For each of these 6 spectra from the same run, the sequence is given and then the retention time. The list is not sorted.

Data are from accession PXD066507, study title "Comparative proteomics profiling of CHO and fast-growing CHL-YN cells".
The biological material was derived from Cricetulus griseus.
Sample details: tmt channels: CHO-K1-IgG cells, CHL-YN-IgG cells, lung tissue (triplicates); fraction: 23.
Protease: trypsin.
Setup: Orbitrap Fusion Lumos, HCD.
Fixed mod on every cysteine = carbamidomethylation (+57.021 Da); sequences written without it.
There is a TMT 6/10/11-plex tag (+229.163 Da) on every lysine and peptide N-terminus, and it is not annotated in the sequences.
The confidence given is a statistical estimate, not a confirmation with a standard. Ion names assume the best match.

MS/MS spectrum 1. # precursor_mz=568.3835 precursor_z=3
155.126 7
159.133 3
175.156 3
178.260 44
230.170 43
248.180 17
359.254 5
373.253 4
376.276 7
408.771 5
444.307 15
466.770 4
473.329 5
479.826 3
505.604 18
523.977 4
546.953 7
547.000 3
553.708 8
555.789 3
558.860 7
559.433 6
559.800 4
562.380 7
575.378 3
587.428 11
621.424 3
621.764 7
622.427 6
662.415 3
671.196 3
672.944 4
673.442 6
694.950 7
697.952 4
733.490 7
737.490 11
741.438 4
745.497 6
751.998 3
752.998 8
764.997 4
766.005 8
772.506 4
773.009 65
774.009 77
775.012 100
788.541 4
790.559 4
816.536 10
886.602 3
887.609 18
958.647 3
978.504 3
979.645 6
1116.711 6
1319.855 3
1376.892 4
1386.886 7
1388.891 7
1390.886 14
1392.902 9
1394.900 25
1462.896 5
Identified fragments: y(1) at 376.276, y(3) at 790.559, y(4) at 887.609, y(4)^2+ at 444.307, y(5) at 958.647, y(5)^2+ at 479.826, y(7) at 1116.711, y(7)^2+ at 558.860, b(1) at 587.428, b(3) at 745.497, b(3)^2+ at 373.253, b(4) at 816.536, b(4)^2+ at 408.771, a(1) at 559.433, a(4) at 788.541, precursor-18^3+ at 562.380, whole tag at 230.170
Proposed sequence: KGTAPGKK
P(correct): 0.98
Eluted at 25.1 min

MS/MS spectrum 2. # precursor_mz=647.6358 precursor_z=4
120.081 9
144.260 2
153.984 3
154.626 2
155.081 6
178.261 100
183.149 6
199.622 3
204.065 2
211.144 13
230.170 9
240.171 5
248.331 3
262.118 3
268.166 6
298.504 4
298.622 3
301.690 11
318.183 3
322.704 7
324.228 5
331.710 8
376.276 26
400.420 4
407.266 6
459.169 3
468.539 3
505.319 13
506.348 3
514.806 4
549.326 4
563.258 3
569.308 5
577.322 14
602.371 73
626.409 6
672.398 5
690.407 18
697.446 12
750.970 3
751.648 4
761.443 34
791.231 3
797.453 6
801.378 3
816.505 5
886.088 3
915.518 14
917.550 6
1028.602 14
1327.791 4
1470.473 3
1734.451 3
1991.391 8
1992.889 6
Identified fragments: y(1) at 376.276, y(2) at 505.319, y(3) at 602.371, y(3)^2+ at 301.690, y(5) at 816.505, y(6) at 917.550, b(3) at 577.322, b(4) at 690.407, b(5) at 761.443, b(7) at 915.518, b(8) at 1028.602, y(4)-18 at 697.446, b(4)-64 at 626.409, b(4)-18 at 672.398, a(3) at 549.326, internal PG at 155.081, internal PL-28 at 183.149, internal PL at 211.144, internal PGL at 268.166, internal GLF at 318.183, internal PLL at 324.228, Imm-F at 120.081, whole tag at 230.170
Proposed sequence: VM[Oxidation]TIAPGLFATPLLTTLPEK
P(correct): 0.99
Eluted at 78.5 min

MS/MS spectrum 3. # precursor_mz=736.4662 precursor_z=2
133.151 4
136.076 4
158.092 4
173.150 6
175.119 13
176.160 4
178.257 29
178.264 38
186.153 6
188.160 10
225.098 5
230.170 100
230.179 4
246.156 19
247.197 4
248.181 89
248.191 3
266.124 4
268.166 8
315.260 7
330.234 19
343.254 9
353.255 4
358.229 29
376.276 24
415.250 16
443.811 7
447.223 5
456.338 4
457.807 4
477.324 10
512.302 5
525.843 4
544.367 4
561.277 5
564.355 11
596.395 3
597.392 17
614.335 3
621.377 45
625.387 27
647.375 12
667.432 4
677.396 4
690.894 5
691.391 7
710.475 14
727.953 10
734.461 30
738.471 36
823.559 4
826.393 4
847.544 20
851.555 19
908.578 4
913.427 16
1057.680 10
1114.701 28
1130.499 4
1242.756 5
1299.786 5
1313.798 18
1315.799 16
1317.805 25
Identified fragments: y(1) at 376.276, y(2) at 477.324, y(3) at 564.355, y(4) at 621.377, y(5) at 734.461, y(6) at 847.544, y(8) at 1057.680, y(9) at 1114.701, b(1) at 358.229, b(2) at 415.250, b(3) at 512.302, b(4) at 625.387, b(5) at 738.471, b(6) at 851.555, b(7) at 908.578, a(1) at 330.234, a(4) at 597.392, a(5) at 710.475, a(6) at 823.559, precursor-17^2+ at 727.953, internal GPL at 268.166, whole tag at 230.170
Proposed sequence: QGPLLIGSTK
P(correct): 0.99
Eluted at 54.7 min

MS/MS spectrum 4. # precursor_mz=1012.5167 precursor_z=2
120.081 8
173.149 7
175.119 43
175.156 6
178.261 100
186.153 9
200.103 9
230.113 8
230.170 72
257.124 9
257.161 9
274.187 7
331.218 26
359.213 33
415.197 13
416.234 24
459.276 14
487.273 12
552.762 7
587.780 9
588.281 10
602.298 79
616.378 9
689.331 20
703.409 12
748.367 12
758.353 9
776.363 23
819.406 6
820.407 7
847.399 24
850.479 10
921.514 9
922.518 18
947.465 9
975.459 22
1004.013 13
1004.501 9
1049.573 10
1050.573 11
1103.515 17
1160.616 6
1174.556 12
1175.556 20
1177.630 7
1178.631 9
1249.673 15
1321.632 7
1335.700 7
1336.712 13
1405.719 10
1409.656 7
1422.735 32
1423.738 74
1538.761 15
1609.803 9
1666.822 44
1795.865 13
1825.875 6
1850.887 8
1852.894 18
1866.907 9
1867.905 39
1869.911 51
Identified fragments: y(1) at 175.119, y(2) at 274.187, y(5) at 616.378, y(6) at 703.409, y(7) at 850.479, y(8) at 921.514, y(9) at 1049.573, y(10) at 1177.630, y(12) at 1335.700, y(13) at 1422.735, b(1) at 359.213, b(2) at 416.234, b(3) at 487.273, b(4) at 602.298, b(5) at 689.331, b(6) at 776.363, b(7) at 847.399, b(8) at 975.459, b(9) at 1103.515, b(10) at 1174.556, b(11) at 1321.632, y(2)-17 at 257.161, y(10)-17 at 1160.616, y(13)-17 at 1405.719, b(6)-18 at 758.353, a(1) at 331.218, a(3) at 459.276, a(6) at 748.367, a(7) at 819.406, a(8) at 947.465, internal AQ at 200.103, internal TQ at 230.113, internal QQ at 257.124, internal SAQQ at 415.197, Imm-F at 120.081, whole tag at 230.170, y(9) M+1 at 1050.573, y(10) M+1 at 1178.631
Proposed sequence: EGADSSAQQAFSTQIVR
P(correct): 0.99
Eluted at 51.1 min

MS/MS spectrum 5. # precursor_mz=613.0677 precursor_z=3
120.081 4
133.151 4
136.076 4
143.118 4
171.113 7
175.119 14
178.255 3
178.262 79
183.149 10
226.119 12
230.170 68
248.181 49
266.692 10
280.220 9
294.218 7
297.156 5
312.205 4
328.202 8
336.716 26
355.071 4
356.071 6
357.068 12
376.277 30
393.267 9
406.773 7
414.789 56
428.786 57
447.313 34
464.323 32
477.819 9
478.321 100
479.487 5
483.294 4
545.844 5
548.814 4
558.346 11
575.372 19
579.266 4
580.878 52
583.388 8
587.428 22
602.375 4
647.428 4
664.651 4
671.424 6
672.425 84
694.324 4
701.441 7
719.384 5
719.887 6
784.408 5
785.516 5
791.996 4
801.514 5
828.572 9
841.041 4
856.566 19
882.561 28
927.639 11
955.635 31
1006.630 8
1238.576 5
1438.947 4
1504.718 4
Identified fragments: y(1) at 376.277, y(2) at 447.313, y(3) at 575.372, y(4) at 672.425, y(4)^2+ at 336.716, y(6) at 882.561, b(1) at 587.428, b(1)^2+ at 294.218, b(3)^2+ at 393.267, b(4) at 856.566, b(4)^2+ at 428.786, b(5) at 955.635, b(5)^2+ at 478.321, b(7)^2+ at 583.388, y(3)-17 at 558.346, y(4)-17^2+ at 328.202, a(4) at 828.572, a(5) at 927.639, internal AV-28 at 143.118, internal AV at 171.113, internal PQ at 226.119, internal PQA at 297.156, whole tag at 230.170
Proposed sequence: KPTAVPLPQAK
P(correct): 0.99
Eluted at 46.7 min

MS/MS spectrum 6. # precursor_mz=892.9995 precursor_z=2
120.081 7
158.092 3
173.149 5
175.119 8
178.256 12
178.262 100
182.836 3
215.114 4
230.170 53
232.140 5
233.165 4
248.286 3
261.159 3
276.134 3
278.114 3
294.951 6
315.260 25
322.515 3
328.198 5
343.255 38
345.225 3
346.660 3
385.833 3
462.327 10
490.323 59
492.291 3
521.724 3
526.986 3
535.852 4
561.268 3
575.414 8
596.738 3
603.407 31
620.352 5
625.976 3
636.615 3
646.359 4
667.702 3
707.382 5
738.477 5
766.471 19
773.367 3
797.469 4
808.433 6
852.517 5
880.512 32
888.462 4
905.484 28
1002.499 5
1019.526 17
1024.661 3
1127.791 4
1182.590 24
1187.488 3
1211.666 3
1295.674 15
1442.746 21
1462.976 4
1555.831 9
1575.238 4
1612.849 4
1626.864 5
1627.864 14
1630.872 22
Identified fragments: y(1) at 175.119, y(2) at 232.140, y(3) at 345.225, y(4) at 492.291, y(6) at 620.352, y(7) at 707.382, y(8) at 808.433, y(9) at 905.484, y(10) at 1019.526, y(11) at 1182.590, y(12) at 1295.674, y(13) at 1442.746, b(1) at 343.255, b(2) at 490.323, b(3) at 603.407, b(4) at 766.471, b(5) at 880.512, y(1)-17 at 158.092, y(2)-17 at 215.114, y(3)-17 at 328.198, y(9)-17 at 888.462, y(10)-17 at 1002.499, a(1) at 315.260, a(2) at 462.327, a(3) at 575.414, a(4) at 738.477, a(5) at 852.517, internal FI-28 at 233.165, internal FI at 261.159, internal GAF at 276.134, internal YN at 278.114, internal PTSGAF at 561.268, Imm-F at 120.081, whole tag at 230.170
Proposed sequence: LFIYNPTSGAFLGR
P(correct): 0.99
Eluted at 73.0 min